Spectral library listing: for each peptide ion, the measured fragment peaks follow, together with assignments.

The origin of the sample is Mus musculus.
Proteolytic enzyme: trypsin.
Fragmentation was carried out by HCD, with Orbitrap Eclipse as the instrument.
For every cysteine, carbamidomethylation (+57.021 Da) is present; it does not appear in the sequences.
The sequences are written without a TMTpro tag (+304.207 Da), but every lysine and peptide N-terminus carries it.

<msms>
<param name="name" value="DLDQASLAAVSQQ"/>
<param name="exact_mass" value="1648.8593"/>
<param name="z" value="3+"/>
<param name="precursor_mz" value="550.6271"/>
<mz>110.071 143.118 147.077 171.113 173.129 181.600 201.123 216.098 229.155 230.171 240.098 241.082 242.150 244.093 252.098 254.150 256.166 257.125 258.109 269.125 272.161 275.135 298.104 305.215 311.172 323.225 324.680 325.187 327.130 333.193 343.198 345.141 362.167 367.125 386.230 388.710 420.242 424.228 441.220 442.268 449.733 450.226 451.320 458.739 467.744 501.283 505.331 515.281 533.326 543.322 559.805 596.336 648.353 665.380 697.385 748.417 776.411 819.454 847.448 899.443 916.469 934.480 1047.564 1118.602</mz>
<height>5.6 3.8 31.3 3.7 5.5 5.7 5.4 14.3 3.9 3.7 5.5 11.1 5.0 6.0 5.0 4.2 5.3 14.9 23.0 4.4 8.6 5.4 5.2 4.6 4.0 3.8 22.7 4.6 3.8 8.1 10.5 16.9 11.2 3.4 3.5 23.0 43.7 18.1 11.0 5.0 3.6 6.7 4.1 30.2 13.2 12.5 4.7 21.0 64.1 3.9 4.4 3.8 100.0 13.9 4.0 6.7 48.1 3.7 18.0 5.3 64.0 25.7 3.3 4.0</height>
<ann>"" "int(AV-CO)" "y1" "int(AV)" "int(SL-CO)" "" "int(SL)" "int(SQ)" "" "" "" "" "int(AAV)" "int(DQ)" "" "int(ASL-H2O)" "int(LAA)" "y2-H2O" "y2-NH3" "" "int(ASL)" "y2" "" "tag ion" "" "" "" "" "" "" "int(ASLA)" "y3-NH3" "y3" "" "" "" "b1" "" "" "" "" "" "" "" "" "" "a2" "" "b2" "" "" "" "b3" "" "" "a4" "b4" "a5" "b5" "" "b6-H2O" "b6" "b7" "b8"</ann>
</msms>
Match probability: 99%

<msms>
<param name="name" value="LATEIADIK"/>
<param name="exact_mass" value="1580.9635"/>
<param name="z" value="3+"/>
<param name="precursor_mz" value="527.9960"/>
<mz>157.134 181.603 185.129 187.071 197.128 201.123 213.087 230.171 231.098 233.181 282.706 286.690 300.156 305.215 351.212 388.288 390.304 416.760 418.299 450.318 451.321 489.336 546.358 563.403 564.405 572.374 590.384 661.422 675.401 679.432 691.432 701.417 718.425 719.427 732.459 750.469 804.517 832.512 903.549 1018.575</mz>
<height>1.0 2.1 1.3 1.4 1.1 4.7 1.1 3.0 1.1 1.3 1.3 5.6 3.2 3.6 8.6 1.7 2.0 1.9 10.6 2.6 65.0 14.4 1.5 1.0 21.5 12.8 15.3 1.3 1.8 26.4 7.0 8.0 3.3 100.0 1.7 15.6 1.6 10.8 2.4 19.7</height>
<ann>"int(IA-CO)" "" "int(IA)" "int(AD)" "" "" "int(TE-H2O)" "" "int(TE)" "" "y2++" "" "int(IAD)" "tag ion" "" "" "a1" "" "b1" "" "y1" "b2" "" "" "y2" "b3-H2O" "b3" "y3-H2O" "" "y3" "a4" "b4-H2O" "" "b4" "y4-H2O" "y4" "a5" "b5" "b6" "b7"</ann>
</msms>
Match probability: 99%

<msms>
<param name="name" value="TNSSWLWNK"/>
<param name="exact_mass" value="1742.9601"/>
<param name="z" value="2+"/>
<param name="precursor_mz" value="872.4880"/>
<mz>148.726 148.735 148.739 148.744 148.749 148.754 148.758 148.763 148.769 148.774 148.778 148.783 148.788 148.792 148.802 159.092 175.119 181.600 230.170 232.177 233.181 305.215 362.236 388.289 406.263 433.273 451.320 520.305 552.368 565.363 579.342 607.338 663.364 666.375 676.358 694.370 751.442 776.451 849.979 852.453 862.438 863.974 864.527 877.497 880.448 965.537 968.593 993.533 1050.609 1061.581 1135.623 1137.636 1151.616 1179.611 1224.672 1293.654 1294.637 1571.827 1582.834 1583.833 1585.843 1586.850 1587.911 1588.850</mz>
<height>7.8 7.4 13.5 14.8 25.3 16.9 39.7 67.6 44.2 21.1 25.9 14.8 11.2 9.7 10.2 8.7 7.8 50.9 32.9 11.8 12.6 40.5 13.0 23.8 21.7 9.4 51.5 15.2 15.1 53.7 11.6 24.6 12.5 7.5 12.9 47.2 76.9 13.3 9.2 54.0 25.8 11.0 34.0 9.9 67.6 15.0 12.2 100.0 15.8 8.8 11.4 12.0 8.8 23.3 10.3 27.8 16.3 10.0 18.8 35.6 21.0 30.8 7.7 21.8</height>
<ann>"" "" "" "" "" "" "" "" "" "" "" "" "" "" "" "W immonium" "" "" "" "" "" "tag ion" "" "" "b1" "" "y1" "b2" "" "y2" "a3" "b3" "" "a4" "b4-H2O" "b4" "y3" "" "" "a5" "b5-H2O" "prec-NH3++" "y4" "" "b5" "a6" "" "b6" "y5" "" "" "y6" "a7" "b7" "y7" "b8" "" "" "" "" "" "" "" ""</ann>
</msms>
Match probability: 99%